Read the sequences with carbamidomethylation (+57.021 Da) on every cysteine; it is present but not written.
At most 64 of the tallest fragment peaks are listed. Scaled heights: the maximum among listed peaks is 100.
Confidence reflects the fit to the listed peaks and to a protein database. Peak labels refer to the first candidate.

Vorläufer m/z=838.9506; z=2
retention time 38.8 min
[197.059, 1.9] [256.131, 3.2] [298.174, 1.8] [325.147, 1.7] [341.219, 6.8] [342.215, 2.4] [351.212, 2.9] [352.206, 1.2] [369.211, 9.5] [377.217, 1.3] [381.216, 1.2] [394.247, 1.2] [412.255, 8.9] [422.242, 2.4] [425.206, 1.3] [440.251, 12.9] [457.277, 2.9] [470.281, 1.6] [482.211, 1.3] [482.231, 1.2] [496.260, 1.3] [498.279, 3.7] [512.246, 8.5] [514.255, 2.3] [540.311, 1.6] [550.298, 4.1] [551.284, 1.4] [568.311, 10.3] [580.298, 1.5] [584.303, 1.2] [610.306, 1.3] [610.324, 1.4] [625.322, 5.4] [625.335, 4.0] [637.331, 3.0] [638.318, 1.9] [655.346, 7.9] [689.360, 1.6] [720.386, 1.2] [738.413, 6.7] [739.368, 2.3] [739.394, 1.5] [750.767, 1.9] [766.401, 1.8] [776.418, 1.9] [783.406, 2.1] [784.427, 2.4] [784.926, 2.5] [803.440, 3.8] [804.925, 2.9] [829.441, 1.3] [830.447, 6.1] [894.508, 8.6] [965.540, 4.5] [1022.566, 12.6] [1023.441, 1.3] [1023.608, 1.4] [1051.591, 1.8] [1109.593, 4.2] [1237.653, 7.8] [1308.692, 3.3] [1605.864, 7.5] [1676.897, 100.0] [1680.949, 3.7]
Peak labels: b3 at 256.131; int PSL at 298.174; a4 at 341.219; b4 at 369.211; a5 at 412.255; b5-H2O at 422.242; y3 at 425.206; b5 at 440.251; y4 at 512.246; a6 at 540.311; b6-H2O at 550.298; b6-NH3 at 551.284; b6 at 568.311; int PSLAQS at 584.303; y12-H2O(2+) at 610.324; y5 at 625.335; b7-H2O at 637.331; b7-NH3 at 638.318; b7 at 655.346; y6 at 738.413; b9 at 783.406; y16(2+) at 803.440; parent-NH3(2+) at 830.447; y8 at 894.508; y9 at 965.540; y10 at 1022.566; y11 at 1109.593; y12 at 1237.653; y13 at 1308.692; y16 at 1605.864; parent at 1676.897
Matches:
* APSLAQSGAGVLLSSYR | 0.99
Modifications: none | Precursor mass error: -1.6 ppm | Explained intensity: 80% | Precursor neutral mass: 1675.887 Da | Order not shown by the fragments: P2-S3, G10-V11, S15-R17

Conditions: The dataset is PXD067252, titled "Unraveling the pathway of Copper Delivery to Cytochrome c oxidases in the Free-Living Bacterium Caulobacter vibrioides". This one is from Caulobacter vibrioides NA1000. Conditions of this sample: strain: NA1000; material: whole cells. Protein digestion was performed with trypsin. Acquisition instrument: timsTOF Pro.